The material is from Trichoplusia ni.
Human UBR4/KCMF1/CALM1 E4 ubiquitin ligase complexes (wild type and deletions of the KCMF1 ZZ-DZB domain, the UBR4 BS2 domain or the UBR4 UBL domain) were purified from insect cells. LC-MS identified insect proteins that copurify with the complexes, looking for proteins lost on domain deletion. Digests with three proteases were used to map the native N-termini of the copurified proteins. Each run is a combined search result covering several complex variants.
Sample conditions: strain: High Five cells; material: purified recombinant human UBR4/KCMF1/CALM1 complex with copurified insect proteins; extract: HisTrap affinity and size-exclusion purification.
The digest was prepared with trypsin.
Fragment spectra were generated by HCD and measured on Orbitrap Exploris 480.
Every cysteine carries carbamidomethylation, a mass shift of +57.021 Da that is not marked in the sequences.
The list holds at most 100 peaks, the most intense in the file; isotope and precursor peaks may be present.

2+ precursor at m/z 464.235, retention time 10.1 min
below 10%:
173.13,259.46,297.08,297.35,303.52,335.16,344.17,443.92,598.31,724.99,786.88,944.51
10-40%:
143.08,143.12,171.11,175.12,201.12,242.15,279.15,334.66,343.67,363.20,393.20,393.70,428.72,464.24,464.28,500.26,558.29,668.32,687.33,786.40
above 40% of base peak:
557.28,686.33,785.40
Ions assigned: y1 at 175.12, y3 at 363.20, y4 at 500.26, y5 at 557.28, y5(2+) at 279.15, y6 at 686.33, y6(2+) at 343.67, y7 at 785.40, y7(2+) at 393.20, y8(2+) at 428.72, b2 at 143.08, b3 at 242.15, y6-H2O at 668.32, y6-H2O(2+) at 334.66, precursor(2+) at 464.24, int AV-CO at 143.12, int AV at 171.11, y6-H2O(2+) iso1 at 335.16, y6(2+) iso1 at 344.17, y7(2+) iso1 at 393.70, y5 iso1 at 558.29, y6 iso1 at 687.33, y7 iso1 at 786.40
Call: AAVEGHSTR
Estimated confidence: 0.99
Next best: none
Mods: none
Calculated monoisotopic mass: 926.4570 Da
Share of listed intensity explained: 85%
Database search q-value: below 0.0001
From protein: Trafficking protein particle complex subunit 11 (LOC113505279, A0A7E5WSD9)
Organism: Trichoplusia ni
Observed mass: 926.455 Da